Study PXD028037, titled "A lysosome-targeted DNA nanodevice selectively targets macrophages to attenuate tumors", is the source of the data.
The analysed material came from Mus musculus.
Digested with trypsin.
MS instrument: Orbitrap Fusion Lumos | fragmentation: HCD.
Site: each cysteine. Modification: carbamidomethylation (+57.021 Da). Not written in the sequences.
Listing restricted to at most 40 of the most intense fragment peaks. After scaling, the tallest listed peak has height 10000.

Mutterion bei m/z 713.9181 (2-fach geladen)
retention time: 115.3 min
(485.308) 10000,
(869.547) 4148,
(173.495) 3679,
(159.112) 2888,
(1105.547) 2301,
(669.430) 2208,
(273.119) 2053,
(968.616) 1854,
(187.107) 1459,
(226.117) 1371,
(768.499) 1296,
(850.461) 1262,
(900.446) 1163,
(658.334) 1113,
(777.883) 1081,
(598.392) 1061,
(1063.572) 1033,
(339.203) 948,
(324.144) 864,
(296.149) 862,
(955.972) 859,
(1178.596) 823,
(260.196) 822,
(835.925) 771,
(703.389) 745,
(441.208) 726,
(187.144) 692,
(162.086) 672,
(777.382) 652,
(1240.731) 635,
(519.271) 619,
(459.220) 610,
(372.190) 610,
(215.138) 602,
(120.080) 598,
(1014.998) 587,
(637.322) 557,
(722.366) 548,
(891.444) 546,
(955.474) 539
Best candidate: SVSGQVTVAIPQLK
Chance of being right: 0.99
Next best: nothing close
PTMs: none | Chemical formula: C63H111N17O20 | Share of listed intensity explained: 59% | From protein: Beta-mannosidase (Manba, A0A0R4J092) | Residues: 246-259 | Neutral mass: 1425.822 Da | Residues the ladder does not order: S1-V2, S3-Q5, P11-Q12, L13-K14
Peak annotations:
- y2, 260.196
- y4, 485.308
- y5, 598.392
- y6, 669.430
- y7, 768.499
- y8, 869.547
- y9, 968.616
- y12, 1240.731
- b2, 187.107
- b5, 459.220
- b5-H2O, 441.208
- a2, 159.112
- PQ internal, 226.117
- SGQ internal, 273.119
- IPQ internal, 339.203
- VSGQ internal, 372.190
Probable co-eluting peptide: ITQEVQGAHDGGVFALCALR, charge 3, m/z 714.70; its peaks: b2 215.138, y4 519.271, y6 703.389, y7 850.461, y10 1063.572, y11 1178.596